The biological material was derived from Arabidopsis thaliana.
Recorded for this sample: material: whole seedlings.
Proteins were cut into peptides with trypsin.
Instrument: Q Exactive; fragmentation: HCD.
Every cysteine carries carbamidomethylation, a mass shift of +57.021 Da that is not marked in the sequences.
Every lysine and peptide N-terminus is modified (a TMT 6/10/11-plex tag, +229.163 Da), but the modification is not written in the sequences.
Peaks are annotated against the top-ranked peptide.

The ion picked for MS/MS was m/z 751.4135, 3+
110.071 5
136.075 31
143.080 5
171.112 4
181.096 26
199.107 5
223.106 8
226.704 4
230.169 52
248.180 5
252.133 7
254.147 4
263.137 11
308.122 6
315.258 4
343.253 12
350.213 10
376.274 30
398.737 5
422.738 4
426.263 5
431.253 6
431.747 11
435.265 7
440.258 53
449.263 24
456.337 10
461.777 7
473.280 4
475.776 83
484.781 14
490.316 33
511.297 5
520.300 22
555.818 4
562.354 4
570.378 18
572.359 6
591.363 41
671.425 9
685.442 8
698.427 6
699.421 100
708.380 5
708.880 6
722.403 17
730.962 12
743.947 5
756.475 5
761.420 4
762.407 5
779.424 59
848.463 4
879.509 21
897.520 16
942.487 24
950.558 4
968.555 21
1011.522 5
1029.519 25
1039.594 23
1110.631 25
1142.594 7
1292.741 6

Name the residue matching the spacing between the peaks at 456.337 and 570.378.
Delta = 114.041; match: asparagine (N) (residue mass 114.043).

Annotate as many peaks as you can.
376.274,y1
490.316,y2
591.363,y3
722.403,y4
779.424,y5
942.487,y6
1029.519,y7
1142.594,y8
343.253,b1
456.337,b2
570.378,b3
699.421,b4
897.520,b6
968.555,b7
1039.594,b8
1110.631,b9
761.420,y5-H2O
879.509,b6-H2O
1292.741,b11-H2O
315.258,a1
671.425,a4
143.080,int. AA
171.112,int. PT-CO
181.096,int. PT-H2O
199.107,int. PT
308.122,int. SYG
136.075,Imm-Y
230.169,intact tag

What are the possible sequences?
IINEPTAAALSYGMTNK
Confidence: confident, 99%

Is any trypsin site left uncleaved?
There are none.

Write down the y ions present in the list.
y1, y2, y3, y4, y5, y6, y7 and y8.